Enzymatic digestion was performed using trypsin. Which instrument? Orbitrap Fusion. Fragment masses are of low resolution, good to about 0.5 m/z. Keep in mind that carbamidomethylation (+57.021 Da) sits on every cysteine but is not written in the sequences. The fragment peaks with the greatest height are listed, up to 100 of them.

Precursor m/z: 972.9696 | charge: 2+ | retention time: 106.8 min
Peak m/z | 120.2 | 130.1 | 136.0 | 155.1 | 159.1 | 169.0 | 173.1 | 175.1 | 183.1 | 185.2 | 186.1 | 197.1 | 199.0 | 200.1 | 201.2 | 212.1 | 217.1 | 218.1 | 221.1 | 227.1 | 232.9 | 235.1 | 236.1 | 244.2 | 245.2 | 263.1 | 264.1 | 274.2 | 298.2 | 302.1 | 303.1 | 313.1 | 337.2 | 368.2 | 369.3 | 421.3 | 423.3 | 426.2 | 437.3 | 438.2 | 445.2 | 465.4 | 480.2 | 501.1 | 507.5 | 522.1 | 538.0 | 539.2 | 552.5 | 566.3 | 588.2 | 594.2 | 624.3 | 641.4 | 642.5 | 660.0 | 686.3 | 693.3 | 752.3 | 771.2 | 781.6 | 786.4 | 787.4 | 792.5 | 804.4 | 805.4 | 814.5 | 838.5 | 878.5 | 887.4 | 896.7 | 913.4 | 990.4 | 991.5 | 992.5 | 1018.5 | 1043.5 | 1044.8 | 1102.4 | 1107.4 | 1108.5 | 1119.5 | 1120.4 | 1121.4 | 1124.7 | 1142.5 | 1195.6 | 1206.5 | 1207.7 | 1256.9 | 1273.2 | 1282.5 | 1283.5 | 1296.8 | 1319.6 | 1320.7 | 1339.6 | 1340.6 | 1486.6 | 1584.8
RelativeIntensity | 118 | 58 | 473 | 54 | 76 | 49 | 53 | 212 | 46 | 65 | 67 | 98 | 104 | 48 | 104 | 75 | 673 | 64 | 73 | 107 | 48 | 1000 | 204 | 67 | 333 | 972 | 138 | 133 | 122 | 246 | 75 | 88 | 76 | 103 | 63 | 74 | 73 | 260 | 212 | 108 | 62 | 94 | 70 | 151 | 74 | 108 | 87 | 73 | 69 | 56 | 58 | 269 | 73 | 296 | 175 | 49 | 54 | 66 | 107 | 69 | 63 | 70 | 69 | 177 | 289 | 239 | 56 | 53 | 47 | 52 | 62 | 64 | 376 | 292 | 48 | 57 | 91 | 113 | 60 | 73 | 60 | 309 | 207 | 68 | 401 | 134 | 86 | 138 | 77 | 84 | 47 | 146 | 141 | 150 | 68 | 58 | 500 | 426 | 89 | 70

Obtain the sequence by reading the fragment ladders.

The precursor appears at m/z 972.9696 with charge 2+; its neutral mass is 1943.925 Da.

y-ion series, C-terminus onward, starting at 19.018 (water plus a proton):
y1 175.1: +156.1 = R
y2 274.2: +99.1 = V
y3 421.3: +147.1 = F
y5 641.4: +220.1 = a gap that may be G + Y (this step gives no order)
y6 804.4: +163.0 = Y
y7 990.4: +186.0 = W
y8 1119.5: +129.1 = E
y9 1282.5: +163.0 = Y
y10 1339.6: +57.1 = G
y11 1486.6: +147.0 = F
Step from the last y ion to MH+: 458.3 = a gap of unknown composition

What the steps support is (458.3 Da)FGYEWY(220.1 Da)FVR; they leave the rest open.

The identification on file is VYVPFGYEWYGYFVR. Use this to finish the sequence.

458.3 Da is VYVP, whose residues add up to 458.253.
220.1 Da is GY, whose residues add up to 220.085.
Calculated mass 1943.925 Da; observed 1943.925 Da.

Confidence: confident, 99%
Assignments:
imm. F 120.2
imm. Y 136.0
imm. W 159.1
y1 175.1
a2 235.1
b2-H2O 245.2
b2 263.1
y2 274.2
y3 421.3
y4-H2O 566.3
y5-NH3 624.3
y5 641.4
y6-H2O 786.4
y12 2+ 792.5
y6 804.4
y7 990.4
y7 isotope 991.5
y8-NH3 1102.4
y8 1119.5
y8 isotope 1120.4
y9 1282.5
y9 isotope 1283.5
y10 1339.6
y10 isotope 1340.6
y11 1486.6